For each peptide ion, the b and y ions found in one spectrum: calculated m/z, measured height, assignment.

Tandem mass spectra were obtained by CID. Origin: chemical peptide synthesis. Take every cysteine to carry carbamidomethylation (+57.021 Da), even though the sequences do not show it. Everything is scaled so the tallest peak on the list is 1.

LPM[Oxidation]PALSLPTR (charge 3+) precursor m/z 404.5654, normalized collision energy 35
[175.119,0.02] = y1,
[187.113,0.08] = y3 2+,
[211.144,0.01] = b2,
[243.655,0.05] = y4 2+,
[276.167,0.02] = y2,
[287.171,0.07] = y5 2+,
[343.713,0.01] = y6 2+,
[358.180,0.02] = b3,
[373.219,1.00] = y3,
[486.303,0.05] = y4,
[526.269,0.08] = b5,
[573.336,0.05] = y5,
[639.353,0.15] = b6,
[726.385,0.22] = b7,
[839.470,0.06] = b8

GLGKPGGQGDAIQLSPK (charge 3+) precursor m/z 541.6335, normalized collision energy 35
[171.113,0.03] = b2,
[244.166,0.05] = y2,
[331.198,0.13] = y3,
[343.216,0.02] = y6 2+,
[348.195,0.01] = b8 2+,
[356.229,0.03] = b4,
[378.734,0.01] = y7 2+,
[434.220,0.05] = b10 2+,
[436.248,0.01] = y8 2+,
[444.282,0.05] = y4,
[464.759,0.03] = y9 2+,
[469.738,0.04] = b11 2+,
[526.280,0.03] = b12 2+,
[572.340,0.13] = y5,
[590.309,0.04] = b13 2+,
[634.336,0.05] = y13 2+,
[646.852,0.06] = b14 2+,
[685.424,0.09] = y6,
[690.367,0.05] = b15 2+,
[695.383,0.03] = b8,
[698.383,0.02] = y14 2+,
[726.894,1.00] = y15 2+,
[738.894,0.01] = b16 2+,
[756.461,0.04] = y7,
[867.432,0.02] = b10,
[871.488,0.02] = y8,
[928.510,0.03] = y9,
[938.469,0.02] = b11

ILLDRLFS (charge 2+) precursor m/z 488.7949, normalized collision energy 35
[227.175,0.36] = b2,
[253.118,0.06] = y2,
[261.655,0.04] = y4 2+,
[340.259,0.05] = b3,
[366.202,0.03] = y3,
[375.711,0.11] = y6 2+,
[432.253,0.06] = y7 2+,
[436.274,0.52] = b7 2+,
[455.286,0.02] = b4,
[522.303,0.03] = y4,
[611.388,0.02] = b5,
[637.330,0.13] = y5,
[724.472,0.13] = b6,
[750.414,1.00] = y6,
[863.499,0.06] = y7,
[871.540,0.10] = b7

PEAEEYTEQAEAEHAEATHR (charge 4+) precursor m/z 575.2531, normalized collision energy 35
[227.103,0.04] = b2,
[298.140,0.04] = b3,
[312.178,0.04] = y2,
[341.165,0.02] = y9 3+,
[342.675,0.04] = y6 2+,
[407.858,0.09] = y11 3+,
[411.204,0.14] = y7 2+,
[413.226,0.05] = y3,
[427.182,0.05] = b4,
[484.263,0.09] = y4,
[511.244,0.35] = y9 2+,
[527.241,0.14] = y14 3+,
[556.225,0.28] = b5,
[611.284,1.00] = y11 2+,
[613.305,0.07] = y5,
[624.610,0.05] = y16 3+,
[667.624,0.19] = y17 3+,
[675.313,0.93] = y12 2+,
[684.342,0.12] = y6,
[691.303,0.12] = y18 3+,
[708.631,0.04] = b19 3+,
[719.288,0.39] = b6,
[734.317,0.11] = y19 3+,
[739.835,0.35] = y13 2+,
[790.358,0.14] = y14 2+,
[820.336,0.12] = b7,
[821.401,0.09] = y7,
[949.379,0.09] = b8,
[950.444,0.04] = y8,
[1077.437,0.04] = b9